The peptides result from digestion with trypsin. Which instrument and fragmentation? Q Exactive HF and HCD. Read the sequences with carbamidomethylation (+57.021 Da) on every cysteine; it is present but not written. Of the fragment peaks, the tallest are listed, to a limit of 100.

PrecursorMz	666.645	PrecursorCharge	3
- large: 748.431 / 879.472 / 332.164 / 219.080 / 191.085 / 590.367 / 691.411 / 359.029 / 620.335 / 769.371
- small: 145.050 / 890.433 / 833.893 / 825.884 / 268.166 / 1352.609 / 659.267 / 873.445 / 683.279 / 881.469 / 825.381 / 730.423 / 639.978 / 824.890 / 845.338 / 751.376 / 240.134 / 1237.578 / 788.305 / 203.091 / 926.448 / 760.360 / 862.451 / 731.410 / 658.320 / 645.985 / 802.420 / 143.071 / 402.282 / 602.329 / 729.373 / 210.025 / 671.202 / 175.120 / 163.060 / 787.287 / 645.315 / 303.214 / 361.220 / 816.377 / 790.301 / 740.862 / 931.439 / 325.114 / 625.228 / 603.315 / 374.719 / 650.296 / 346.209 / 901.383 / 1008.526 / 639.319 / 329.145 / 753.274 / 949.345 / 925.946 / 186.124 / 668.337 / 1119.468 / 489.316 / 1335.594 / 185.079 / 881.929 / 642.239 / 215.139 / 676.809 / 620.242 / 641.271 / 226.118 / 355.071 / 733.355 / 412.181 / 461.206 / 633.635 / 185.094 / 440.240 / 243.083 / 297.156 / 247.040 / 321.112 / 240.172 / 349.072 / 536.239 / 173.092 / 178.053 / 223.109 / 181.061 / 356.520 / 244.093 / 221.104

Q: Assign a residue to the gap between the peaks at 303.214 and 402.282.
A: Difference 99.068, in line with valine (V) (residue mass 99.068).

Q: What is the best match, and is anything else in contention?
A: M(+15.99)ALEGKDDNEMGTTSVRK, 99%

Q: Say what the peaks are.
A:
186.124,GK internal
191.085,a2
219.080,b2
244.093,NE internal
268.166,b3-CH4SO
303.214,y2
332.164,b3
346.209,y6^2
374.719,y7^2
402.282,y3
440.240,y8^2
461.206,b4
489.316,y4
590.367,y5
645.315,prec-CH4SO^3
676.809,y12^2
691.411,y6
730.423,y7-H2O
731.410,y7-NH3
740.862,y13^2
748.431,y7
760.360,y14-H2O^2
769.371,y14^2
824.890,y15-H2O^2
825.381,y15-NH3^2
825.884,y15-NH3^2 13C
833.893,y15^2
862.451,y8-NH3
879.472,y8
881.929,y16-NH3^2
890.433,y16^2
925.946,y17^2
1008.526,y9
1119.468,b10
1237.578,y11
1335.594,y12-NH3
1352.609,y12

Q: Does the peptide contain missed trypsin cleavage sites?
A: Yes, 2: after K6 and R17.

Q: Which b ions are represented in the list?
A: b2, b3, b4 and b10.